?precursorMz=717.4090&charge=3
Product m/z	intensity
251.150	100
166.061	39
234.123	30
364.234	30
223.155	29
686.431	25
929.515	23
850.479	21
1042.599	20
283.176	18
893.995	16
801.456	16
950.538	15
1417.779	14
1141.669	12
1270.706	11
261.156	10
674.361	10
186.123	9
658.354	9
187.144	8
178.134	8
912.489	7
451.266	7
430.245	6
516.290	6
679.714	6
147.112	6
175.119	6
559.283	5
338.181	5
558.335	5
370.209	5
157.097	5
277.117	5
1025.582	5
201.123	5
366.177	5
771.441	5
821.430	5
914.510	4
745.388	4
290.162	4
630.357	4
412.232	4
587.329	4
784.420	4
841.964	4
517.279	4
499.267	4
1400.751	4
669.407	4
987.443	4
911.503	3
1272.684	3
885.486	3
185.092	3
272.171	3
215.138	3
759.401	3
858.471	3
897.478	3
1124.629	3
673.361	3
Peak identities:
147.112,y1
261.156,y2
686.431,y6
801.456,y7
929.515,y8
1042.599,y9
1141.669,y10
1270.706,y11
1417.779,y12
850.479,y15++
893.995,y16++
950.538,y17++
679.714,y18+++
251.150,b2
364.234,b3
451.266,b4
669.407,y6-NH3
911.503,y8-H2O
912.489,y8-NH3
1025.582,y9-NH3
1400.751,y12-NH3
841.964,y15-NH3++
885.486,y16-NH3++
587.329,b6-H2O
223.155,a2
157.097,int SP-CO
185.092,int SP
186.123,int GK
201.123,int LS
277.117,int FE
283.176,int PGK
338.181,int HLS
370.209,int SPGK
430.245,int PGKF
559.283,int PGKFE
658.354,int PGKFEV
Best match: IHLSPGKFEVLQDGRLVNK [99%]
Modified residues: none | Intensity explained: 72% | Backbone bonds with an ion: 13 of 18 | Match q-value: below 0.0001 | Protein match: Vanin 2 (VNN1, A0A5F5Q314) | Organism: Equus caballus | Neutral mass: 2149.205 Da

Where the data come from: Sample source (organism): Equus caballus. Protein digestion was performed with trypsin. Fragmented by HCD.